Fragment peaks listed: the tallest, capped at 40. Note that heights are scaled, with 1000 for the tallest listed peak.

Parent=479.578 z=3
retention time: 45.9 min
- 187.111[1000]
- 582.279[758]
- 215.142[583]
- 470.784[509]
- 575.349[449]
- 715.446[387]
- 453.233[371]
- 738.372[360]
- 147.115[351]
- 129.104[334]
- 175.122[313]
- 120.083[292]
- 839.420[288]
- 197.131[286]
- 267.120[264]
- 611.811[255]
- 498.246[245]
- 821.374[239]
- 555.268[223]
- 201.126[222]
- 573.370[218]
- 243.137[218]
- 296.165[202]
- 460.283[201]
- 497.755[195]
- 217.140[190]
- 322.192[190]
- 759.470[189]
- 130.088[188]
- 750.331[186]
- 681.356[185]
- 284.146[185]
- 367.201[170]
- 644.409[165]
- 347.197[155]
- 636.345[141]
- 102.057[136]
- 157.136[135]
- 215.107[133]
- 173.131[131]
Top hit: DVIDSMEKDSGIK - 0.90
Mods: none | Formula: C59H101N15O24S | Calculated mass: 1435.6865 Da | Backbone bonds with an ion: 4 of 12 | Organism: Brochothrix thermosphacta
Explained peaks:
m/z 130.088: y1-NH3
m/z 147.115: y1
m/z 187.111: a2
m/z 497.755: y9^2
m/z 555.268: y10^2
m/z 611.811: y11^2

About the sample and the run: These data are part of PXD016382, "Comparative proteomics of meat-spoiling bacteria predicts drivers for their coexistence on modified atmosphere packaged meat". Sample conditions: material: bacterial cells; medium: meat simulation medium; time: exponential growth phase. Proteins were cut into peptides with trypsin. Fragment spectra were generated by HCD and measured on Q Exactive HF-X.